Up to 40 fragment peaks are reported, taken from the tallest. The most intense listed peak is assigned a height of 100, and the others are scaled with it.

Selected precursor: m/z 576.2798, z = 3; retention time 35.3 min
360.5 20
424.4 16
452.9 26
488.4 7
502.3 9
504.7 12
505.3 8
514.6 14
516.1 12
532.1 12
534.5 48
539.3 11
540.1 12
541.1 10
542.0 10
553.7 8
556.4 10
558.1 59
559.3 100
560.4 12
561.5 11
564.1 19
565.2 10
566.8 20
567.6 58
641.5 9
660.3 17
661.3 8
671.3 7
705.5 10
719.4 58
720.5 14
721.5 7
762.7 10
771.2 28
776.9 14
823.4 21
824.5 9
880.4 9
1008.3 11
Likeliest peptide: GEMKITYGQC(cam)GDVLR (prob. 0.99)
Mass error: -0.1 ppm
Matched intensity: 52%
Cleavages seen: 10 of 14
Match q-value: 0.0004
Residues whose order the peaks leave open: G1-E2, I5-T6, C10-G11, V13-L14
Fragment assignments: {"559.3": "y5+ or b5+", "719.4": "y6+", "534.5": "y9++", "771.2": "y13++", "452.9": "y8++", "823.4": "b7+", "660.3": "b6+", "424.4": "y7++", "776.9": "b14++", "504.7": "b9++", "705.5": "y12++", "641.5": "y11++", "880.4": "b8+", "502.3": "y4+", "824.5": "b7+ 13C", "661.3": "b6+ 13C", "671.3": "b12++"}

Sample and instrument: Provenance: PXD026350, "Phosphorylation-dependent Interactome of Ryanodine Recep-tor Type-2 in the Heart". The sample was taken from Mus musculus. Sample details: material: heart ventricle lysate; treatment: no antibody (beads only). Enzyme used for proteolysis: trypsin. Fragmentation by CID; spectra measured on LTQ Orbitrap Discovery. Fragment tolerance: 0.5 m/z.